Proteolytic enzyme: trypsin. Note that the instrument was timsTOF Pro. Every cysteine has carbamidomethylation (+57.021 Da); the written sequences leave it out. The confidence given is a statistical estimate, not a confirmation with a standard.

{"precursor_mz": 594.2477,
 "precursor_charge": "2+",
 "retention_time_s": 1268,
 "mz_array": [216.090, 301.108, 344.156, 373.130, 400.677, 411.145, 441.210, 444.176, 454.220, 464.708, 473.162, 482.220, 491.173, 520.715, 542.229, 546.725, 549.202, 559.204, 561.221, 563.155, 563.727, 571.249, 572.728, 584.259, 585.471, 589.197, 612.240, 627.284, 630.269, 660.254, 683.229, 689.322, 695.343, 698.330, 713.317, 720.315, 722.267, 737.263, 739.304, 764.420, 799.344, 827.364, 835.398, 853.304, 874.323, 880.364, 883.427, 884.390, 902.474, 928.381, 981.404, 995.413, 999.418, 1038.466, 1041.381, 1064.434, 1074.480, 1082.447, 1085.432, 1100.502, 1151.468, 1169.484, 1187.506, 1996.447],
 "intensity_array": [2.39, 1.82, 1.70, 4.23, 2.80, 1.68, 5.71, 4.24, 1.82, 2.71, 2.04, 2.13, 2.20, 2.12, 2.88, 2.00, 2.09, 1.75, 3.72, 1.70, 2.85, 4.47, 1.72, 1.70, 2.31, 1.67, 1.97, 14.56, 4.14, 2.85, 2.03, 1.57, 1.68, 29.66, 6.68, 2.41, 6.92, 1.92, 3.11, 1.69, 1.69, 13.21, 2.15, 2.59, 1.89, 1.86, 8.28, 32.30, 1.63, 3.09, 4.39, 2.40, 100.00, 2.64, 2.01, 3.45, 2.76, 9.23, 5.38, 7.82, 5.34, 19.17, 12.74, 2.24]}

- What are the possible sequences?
  STDGEAWYMK, probability 99%

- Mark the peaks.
  373.130  internal DGEA
441.210  y3
542.229  y9-17(2+)
561.221  b6
627.284  y4
698.330  y5
827.364  y6
884.390  y7
981.404  y8-18
999.418  y8
1041.381  b9
1082.447  y9-18

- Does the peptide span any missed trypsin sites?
  Missed sites: 0.

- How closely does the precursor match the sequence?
  The calculated m/z is 594.2555, so the error is -13.1 ppm.

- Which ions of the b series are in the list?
  b6 and b9.